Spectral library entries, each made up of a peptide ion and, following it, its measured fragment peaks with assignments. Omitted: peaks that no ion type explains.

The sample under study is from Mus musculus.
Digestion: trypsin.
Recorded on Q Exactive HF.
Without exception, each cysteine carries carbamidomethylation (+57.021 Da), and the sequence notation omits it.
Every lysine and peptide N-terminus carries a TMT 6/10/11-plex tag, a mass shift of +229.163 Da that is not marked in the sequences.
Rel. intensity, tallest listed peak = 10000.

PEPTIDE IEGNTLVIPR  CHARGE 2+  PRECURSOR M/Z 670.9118
BEGIN PEAKS
102.056/420 (imm. E)
112.088/820 (imm. R-NH3)
158.093/831 (y1-NH3)
175.119/2610 (y1)
230.171/10000 (intact tag)
255.146/2979 (y2-NH3)
272.172/3096 (y2)
315.260/1997 (a1)
343.255/1891 (b1)
368.230/545 (y3-NH3)
385.257/800 (y3)
444.302/488 (a2)
472.297/1495 (b2)
484.325/437 (y4)
501.324/519 (a3)
529.319/587 (b3)
597.409/526 (y5)
615.368/337 (a4)
643.362/1821 (b4)
716.417/965 (a5)
726.400/1210 (b5-H2O)
744.411/5283 (b5)
829.500/861 (a6)
839.486/743 (b6-H2O)
857.495/4204 (b6)
869.523/1934 (y8)
928.571/424 (a7)
956.564/2233 (b7)
998.567/1716 (y9)
1069.649/343 (b8)
END PEAKS
Conf.: 99%

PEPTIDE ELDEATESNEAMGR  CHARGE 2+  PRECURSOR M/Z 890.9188
BEGIN PEAKS
102.056/1385 (imm. E)
104.054/740 (imm. M)
112.088/1383 (imm. R-NH3)
158.093/2441 (y1-NH3)
175.119/4755 (y1)
202.083/852 (int SN)
215.114/2069 (y2-NH3)
230.171/10000 (intact tag)
232.141/1469 (y2)
244.093/931 (int NE)
245.077/593 (int DE)
315.131/700 (int NEA)
331.125/1168 (int ESN)
331.218/5279 (a1)
346.155/1303 (y3-NH3)
359.213/8516 (b1)
363.182/834 (y3)
402.163/682 (int SNEA)
417.192/604 (y4-NH3)
434.219/4492 (y4)
444.302/1190 (a2)
472.298/2192 (b2)
563.262/838 (y5)
587.325/9433 (b3)
660.278/848 (y6-NH3)
677.306/764 (y6)
688.372/1227 (a4)
716.369/4414 (b4)
759.410/616 (a5)
764.337/3574 (y7)
787.406/3995 (b5)
870.444/1463 (b6-H2O)
882.411/1102 (precursor-NH3++)
888.454/2110 (b6)
893.379/871 (y8)
994.427/1257 (y9)
1017.496/2031 (b7)
1065.466/2323 (y10)
1086.518/768 (b8-H2O)
1104.529/1040 (b8)
1176.493/1139 (y11-H2O)
1194.508/4042 (y11)
1218.573/727 (b9)
1309.530/1219 (y12)
1347.616/624 (b10)
1422.622/1554 (y13)
1423.623/1605 (y13 13C)
END PEAKS
Conf.: 99%

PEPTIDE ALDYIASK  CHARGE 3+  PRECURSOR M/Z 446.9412
BEGIN PEAKS
136.076/2292 (imm. Y)
230.171/1571 (intact tag)
273.213/408 (a1)
301.208/1100 (b1)
376.276/1328 (y1)
386.297/300 (a2)
414.293/789 (b2)
463.308/2310 (y2)
516.335/211 (y3-H2O)
529.319/10000 (b3)
534.346/2617 (y3)
664.388/1014 (a4)
692.384/1537 (b4)
END PEAKS
Conf.: 99%

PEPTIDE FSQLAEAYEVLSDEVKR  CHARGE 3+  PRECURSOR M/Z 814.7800
BEGIN PEAKS
101.072/672 (imm. Q)
102.056/929 (imm. E)
120.081/2761 (imm. F)
136.076/3696 (imm. Y)
175.119/1779 (y1)
201.088/991 (int AE)
207.113/494 (int AY-CO)
216.099/1387 (int SQ)
230.171/10000 (intact tag)
235.108/528 (int AY)
272.125/453 (int AEA)
293.113/768 (int YE)
316.226/518 (y3++)
349.243/1204 (a1)
377.240/1216 (b1)
380.748/1815 (y4++)
464.273/925 (b2)
515.351/580 (y2-NH3)
564.335/661 (a3)
592.331/3777 (b3)
631.447/548 (y3)
677.419/589 (a4)
705.416/2756 (b4)
760.490/1686 (y4)
769.427/485 (y11++)
776.452/2534 (b5)
875.511/585 (y5)
877.498/507 (a6)
905.495/2991 (b6)
945.521/555 (y6-NH3)
962.549/1350 (y6)
976.533/3340 (b7)
1058.605/499 (y7-NH3)
1075.636/1324 (y7)
1139.596/916 (b8)
1174.703/669 (y8)
1268.631/900 (b9)
1303.743/916 (y9)
1466.808/635 (y10)
1537.834/462 (y11)
1538.842/567 (y11 13C)
1666.875/516 (y12)
1737.919/474 (y13)
END PEAKS
Conf.: 90%

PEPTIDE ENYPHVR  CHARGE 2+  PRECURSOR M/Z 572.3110
BEGIN PEAKS
110.072/2930 (imm. H)
112.087/675 (imm. R-NH3)
136.076/3259 (imm. Y)
158.093/1335 (y1-NH3)
175.119/6543 (y1)
207.124/1753 (int PH-CO)
209.140/491 (int HV-CO)
230.170/4233 (intact tag)
235.119/4568 (int PH)
237.135/677 (int HV)
257.161/562 (y2-NH3)
274.188/738 (y2)
331.218/1085 (a1)
334.187/1057 (int PHV)
359.213/2056 (b1)
394.220/1219 (y3-NH3)
435.720/1283 (b5++)
445.261/916 (a2)
456.229/172 (b2-NH3)
473.256/6982 (b2)
491.273/2424 (y4-NH3)
508.299/1891 (y4)
563.796/229 (precursor-NH3++)
608.325/4045 (a3)
618.313/227 (b3-H2O)
636.320/10000 (b3)
654.336/458 (y5-NH3)
671.364/620 (y5)
733.373/1107 (b4)
768.380/712 (y6-NH3)
785.405/1482 (y6)
842.434/903 (a5)
870.432/1356 (b5)
END PEAKS
Conf.: 99%